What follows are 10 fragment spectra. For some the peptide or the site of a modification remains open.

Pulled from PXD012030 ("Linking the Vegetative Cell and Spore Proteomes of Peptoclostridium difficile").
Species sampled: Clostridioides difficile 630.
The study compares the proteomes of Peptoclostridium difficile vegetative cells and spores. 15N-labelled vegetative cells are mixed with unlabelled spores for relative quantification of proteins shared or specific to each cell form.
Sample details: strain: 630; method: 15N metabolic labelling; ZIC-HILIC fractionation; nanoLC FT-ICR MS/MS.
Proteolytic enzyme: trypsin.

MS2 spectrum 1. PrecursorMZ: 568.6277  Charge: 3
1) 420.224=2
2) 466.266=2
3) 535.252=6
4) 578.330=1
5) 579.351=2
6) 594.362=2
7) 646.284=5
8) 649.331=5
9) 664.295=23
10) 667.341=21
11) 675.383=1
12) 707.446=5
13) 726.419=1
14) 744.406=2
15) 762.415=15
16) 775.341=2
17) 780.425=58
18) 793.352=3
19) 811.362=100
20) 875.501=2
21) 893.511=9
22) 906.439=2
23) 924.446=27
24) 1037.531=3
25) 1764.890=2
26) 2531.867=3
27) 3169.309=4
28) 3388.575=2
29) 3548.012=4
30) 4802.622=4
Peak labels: 420.22: y3 +WSK; 535.25: y4 +D; 664.30: y5 +E; 811.36: y6 +F; 924.45: y7 +L; 1037.53: y8 +I; 667.34: b7; 780.43: b8 +I; 893.51: b9 +L; 646.28: y5-H2O; 793.35: y6-H2O; 906.44: y7-H2O; 649.33: b7-H2O; 762.42: b8-H2O; 875.50: b9-H2O; 466.27: PSPAI internal; 579.35: PSPAIL internal
Possible identities:
* DAKPSPAILFEDWSK: 90%
Modifications: none; Monoisotopic mass: 1702.8566 Da; From protein: ABC-type transport system, oligopeptide-family solute-binding protein (appA, Q183A6); Observed mass: 1702.861 Da

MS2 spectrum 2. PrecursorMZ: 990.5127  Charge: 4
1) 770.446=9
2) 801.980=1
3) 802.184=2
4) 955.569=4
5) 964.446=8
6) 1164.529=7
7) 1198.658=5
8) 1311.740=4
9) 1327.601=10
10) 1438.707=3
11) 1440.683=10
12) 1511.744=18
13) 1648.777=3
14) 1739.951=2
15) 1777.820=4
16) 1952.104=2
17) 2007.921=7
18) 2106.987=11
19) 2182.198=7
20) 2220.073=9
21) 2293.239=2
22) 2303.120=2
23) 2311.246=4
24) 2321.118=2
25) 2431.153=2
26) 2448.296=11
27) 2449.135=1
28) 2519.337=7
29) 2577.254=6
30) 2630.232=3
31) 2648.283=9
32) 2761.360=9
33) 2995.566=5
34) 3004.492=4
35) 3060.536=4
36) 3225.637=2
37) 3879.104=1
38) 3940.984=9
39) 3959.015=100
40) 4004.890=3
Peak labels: 770.45: y7; 955.57: y9 +GK; 1198.66: y11 +NE; 1311.74: y12 +L; 1739.95: y16; 1952.10: y18 +VL; 2182.20: y20 +TE; 2311.25: y21 +E; 2448.30: y22 +H; 2519.34: y23 +A; 2995.57: y27; 964.45: b8; 1164.53: b10 +AE; 1327.60: b11 +Y; 1440.68: b12 +I; 1648.78: b14 +AH; 1777.82: b15 +E; 2007.92: b17 +TE; 2106.99: b18 +V; 2220.07: b19 +L; 2321.12: b20 +T; 2577.25: b22 +QQ; 2648.28: b23 +A; 2761.36: b24 +L; 2293.24: y21-H2O; 2303.12: b20-H2O; 2431.15: b21-H2O; 3959.02: p
Possible identities:
* YVSRDEVDAEYIAHETEVLTQQALNEGKPANIVEK: 90%
Modifications: none; Monoisotopic mass: 3957.9596 Da; From protein: Elongation factor Ts (tsf, Q185S9); Observed mass: 3958.022 Da

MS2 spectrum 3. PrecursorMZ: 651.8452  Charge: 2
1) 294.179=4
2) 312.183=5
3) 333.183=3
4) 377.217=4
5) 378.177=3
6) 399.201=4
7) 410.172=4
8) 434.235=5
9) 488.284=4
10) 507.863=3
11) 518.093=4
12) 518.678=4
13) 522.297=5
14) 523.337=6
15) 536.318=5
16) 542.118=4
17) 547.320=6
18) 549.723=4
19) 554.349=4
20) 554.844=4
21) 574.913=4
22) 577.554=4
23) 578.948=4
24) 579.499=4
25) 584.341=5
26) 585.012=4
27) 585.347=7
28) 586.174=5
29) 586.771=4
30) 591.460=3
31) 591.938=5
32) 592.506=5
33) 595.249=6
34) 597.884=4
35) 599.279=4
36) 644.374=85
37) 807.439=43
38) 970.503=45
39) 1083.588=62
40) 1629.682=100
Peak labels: no assignments
Possible identities: no confident match
Observed mass: 1301.676 Da

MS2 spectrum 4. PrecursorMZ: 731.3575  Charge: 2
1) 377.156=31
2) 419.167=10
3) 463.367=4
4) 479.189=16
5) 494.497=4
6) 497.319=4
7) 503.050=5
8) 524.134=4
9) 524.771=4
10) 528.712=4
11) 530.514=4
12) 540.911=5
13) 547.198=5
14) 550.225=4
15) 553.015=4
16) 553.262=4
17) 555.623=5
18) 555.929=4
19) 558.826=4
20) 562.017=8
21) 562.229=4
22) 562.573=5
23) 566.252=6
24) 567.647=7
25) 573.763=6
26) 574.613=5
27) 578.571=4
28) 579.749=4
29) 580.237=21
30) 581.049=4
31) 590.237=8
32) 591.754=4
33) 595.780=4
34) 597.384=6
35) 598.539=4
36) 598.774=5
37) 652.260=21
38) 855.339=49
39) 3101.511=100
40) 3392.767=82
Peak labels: no assignments
Possible identities: no peptide assigned
Observed mass: 1460.700 Da

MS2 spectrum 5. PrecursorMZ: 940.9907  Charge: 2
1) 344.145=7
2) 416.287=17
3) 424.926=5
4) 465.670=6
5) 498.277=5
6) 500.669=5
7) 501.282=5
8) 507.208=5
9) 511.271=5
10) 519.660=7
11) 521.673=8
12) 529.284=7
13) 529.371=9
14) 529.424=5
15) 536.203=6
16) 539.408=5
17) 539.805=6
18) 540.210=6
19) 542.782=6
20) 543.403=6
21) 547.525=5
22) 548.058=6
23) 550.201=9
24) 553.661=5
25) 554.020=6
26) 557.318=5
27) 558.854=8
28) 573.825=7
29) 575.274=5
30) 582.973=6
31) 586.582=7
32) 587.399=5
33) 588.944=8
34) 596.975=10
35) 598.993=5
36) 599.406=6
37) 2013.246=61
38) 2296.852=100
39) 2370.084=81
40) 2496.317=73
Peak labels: 416.29: y4; 529.37: y5 +I; 573.83: y12++; 344.15: b3 +DLD; 507.21: b4 +Y
Possible identities:
* DLDYIDSTGLGAMIGVLK: 85%
Modifications: none; Monoisotopic mass: 1879.9601 Da; From protein: Anti-sigma factor antagonist (rsbV, Q18C94); Observed mass: 1879.967 Da

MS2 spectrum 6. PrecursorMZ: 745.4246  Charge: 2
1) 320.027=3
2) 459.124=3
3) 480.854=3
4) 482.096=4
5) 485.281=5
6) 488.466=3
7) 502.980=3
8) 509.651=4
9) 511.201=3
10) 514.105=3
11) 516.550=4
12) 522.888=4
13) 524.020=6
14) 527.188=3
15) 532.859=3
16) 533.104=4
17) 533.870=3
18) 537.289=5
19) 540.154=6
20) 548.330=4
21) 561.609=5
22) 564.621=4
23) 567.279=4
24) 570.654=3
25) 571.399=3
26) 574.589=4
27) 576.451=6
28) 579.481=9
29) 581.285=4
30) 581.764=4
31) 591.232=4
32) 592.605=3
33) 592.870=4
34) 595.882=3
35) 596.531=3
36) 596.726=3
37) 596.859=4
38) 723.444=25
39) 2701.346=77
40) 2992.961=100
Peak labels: no assignments
Possible identities: unidentified
Observed mass: 1488.835 Da

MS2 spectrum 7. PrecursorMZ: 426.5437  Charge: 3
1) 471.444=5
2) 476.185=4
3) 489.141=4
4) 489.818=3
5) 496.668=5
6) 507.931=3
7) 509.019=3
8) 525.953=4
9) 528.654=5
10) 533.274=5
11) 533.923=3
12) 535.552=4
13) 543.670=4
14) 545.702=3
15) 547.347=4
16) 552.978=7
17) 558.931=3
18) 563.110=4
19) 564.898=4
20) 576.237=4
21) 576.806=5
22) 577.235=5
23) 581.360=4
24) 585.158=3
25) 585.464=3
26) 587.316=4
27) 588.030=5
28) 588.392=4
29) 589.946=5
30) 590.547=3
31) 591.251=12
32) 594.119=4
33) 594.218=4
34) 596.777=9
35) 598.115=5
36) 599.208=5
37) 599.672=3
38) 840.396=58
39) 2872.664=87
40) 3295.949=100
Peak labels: no assignments
Possible identities: no peptide assigned
Observed mass: 1276.609 Da

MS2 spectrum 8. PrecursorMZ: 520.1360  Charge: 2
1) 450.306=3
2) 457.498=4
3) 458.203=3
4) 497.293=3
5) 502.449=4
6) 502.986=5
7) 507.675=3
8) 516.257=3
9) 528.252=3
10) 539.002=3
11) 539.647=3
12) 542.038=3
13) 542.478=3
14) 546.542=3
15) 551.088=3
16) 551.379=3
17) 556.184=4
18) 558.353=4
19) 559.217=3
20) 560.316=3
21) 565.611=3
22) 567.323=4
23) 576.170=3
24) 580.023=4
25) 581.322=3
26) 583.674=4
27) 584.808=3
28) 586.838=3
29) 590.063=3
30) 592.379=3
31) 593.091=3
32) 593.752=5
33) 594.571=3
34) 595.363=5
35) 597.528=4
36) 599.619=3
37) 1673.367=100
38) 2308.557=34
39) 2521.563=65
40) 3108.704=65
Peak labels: no assignments
Possible identities: unknown
Observed mass: 1038.257 Da

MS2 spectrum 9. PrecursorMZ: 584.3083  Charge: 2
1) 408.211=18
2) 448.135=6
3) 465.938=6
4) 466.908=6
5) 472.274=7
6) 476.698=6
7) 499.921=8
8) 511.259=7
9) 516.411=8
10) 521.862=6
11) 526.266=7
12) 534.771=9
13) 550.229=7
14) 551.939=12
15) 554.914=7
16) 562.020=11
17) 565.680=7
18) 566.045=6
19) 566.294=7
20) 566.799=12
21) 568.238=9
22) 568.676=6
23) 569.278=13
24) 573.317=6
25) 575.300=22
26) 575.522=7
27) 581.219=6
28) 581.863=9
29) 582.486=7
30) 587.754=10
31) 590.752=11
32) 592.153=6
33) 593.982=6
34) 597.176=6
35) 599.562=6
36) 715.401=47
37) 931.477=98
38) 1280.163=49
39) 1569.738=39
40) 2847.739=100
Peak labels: 472.27: y4; 715.40: y6 +DK; 931.48: y8 +TD; 534.77: y9++ +H; 568.24: b5; 550.23: b5-H2O; 575.30: p-H2O++
Possible identities:
* VHTDDKPIDK: 90%
Modifications: none; Monoisotopic mass: 1166.5932 Da; From protein: ATP-dependent zinc metalloprotease FtsH (ftsH, Q189M8); Observed mass: 1166.602 Da

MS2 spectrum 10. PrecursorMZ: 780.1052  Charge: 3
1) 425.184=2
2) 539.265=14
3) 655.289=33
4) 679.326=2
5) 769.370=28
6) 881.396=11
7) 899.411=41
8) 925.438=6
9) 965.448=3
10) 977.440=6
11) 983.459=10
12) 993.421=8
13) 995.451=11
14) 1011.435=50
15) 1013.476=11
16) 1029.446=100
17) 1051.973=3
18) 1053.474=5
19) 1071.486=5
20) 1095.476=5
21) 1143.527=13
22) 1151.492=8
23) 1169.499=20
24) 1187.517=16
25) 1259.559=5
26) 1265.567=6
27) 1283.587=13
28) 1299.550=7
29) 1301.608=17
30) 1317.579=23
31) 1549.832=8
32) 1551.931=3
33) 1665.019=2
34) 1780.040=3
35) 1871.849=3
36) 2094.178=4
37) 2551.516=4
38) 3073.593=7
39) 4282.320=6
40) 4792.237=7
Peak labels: 1551.93: y16; 1665.02: y17 +I; 1780.04: y18 +D; 2094.18: y21 +ENA; 769.37: b7-H2O
Possible identities:
* MIENADIGIGFGGVRPIAPGILK: 60%
Observed mass: 2337.294 Da